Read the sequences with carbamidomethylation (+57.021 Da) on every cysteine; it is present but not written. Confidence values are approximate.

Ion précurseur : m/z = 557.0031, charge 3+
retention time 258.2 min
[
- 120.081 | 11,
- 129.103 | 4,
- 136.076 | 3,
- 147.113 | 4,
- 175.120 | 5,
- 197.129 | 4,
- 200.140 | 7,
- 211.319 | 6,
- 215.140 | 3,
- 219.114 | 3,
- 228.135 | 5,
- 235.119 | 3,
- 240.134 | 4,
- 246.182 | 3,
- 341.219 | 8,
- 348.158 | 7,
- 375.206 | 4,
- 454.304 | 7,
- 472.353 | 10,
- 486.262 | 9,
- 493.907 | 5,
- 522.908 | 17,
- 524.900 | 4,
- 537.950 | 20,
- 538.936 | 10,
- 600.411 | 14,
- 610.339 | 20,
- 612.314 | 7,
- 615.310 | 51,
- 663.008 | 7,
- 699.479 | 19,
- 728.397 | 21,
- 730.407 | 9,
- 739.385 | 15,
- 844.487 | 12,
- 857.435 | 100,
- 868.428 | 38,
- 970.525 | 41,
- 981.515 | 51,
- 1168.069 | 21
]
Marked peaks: y1 +K at 147.113, y2 +V at 246.182, y4 +LI at 472.353, y5 +Q at 600.411, y6 +V at 699.479, b4 at 486.262, b5 +E at 615.310, b6 +L at 728.397, b7 +E at 857.435, b8 +L at 970.525, y1-18 at 129.103, int. VQ-28 at 200.140, int. VQ at 228.135, int. LVQ at 341.219, int. LVQL at 454.304
Match: TREVELELVQLIVK, 99%
Modifications: none
Chemical formula: C75H133N19O23
Theoretical neutral mass: 1667.9822 Da
Backbone bonds with an ion: 9 of 13
Order not fixed by the main ion series: T1-V4

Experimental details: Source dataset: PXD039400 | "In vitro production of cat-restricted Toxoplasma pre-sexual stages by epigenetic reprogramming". Species listed for the study: Homo sapiens and Toxoplasma gondii RH. Sample conditions: strain: RH AP2XII-1 mAID / AP2XI-2 mAID; material: infected human foreskin fibroblast cells; genotype: AP2XII-1 and AP2XI-2 conditional double knockdown (auxin-inducible degron); treatment: indole-3-acetic acid (AP2 depletion); time: 48 h; medium: DMEM with 10% fetal bovine serum. The peptides come from proteins digested with trypsin. The mass spectrometer used for acquisition was Q Exactive HF.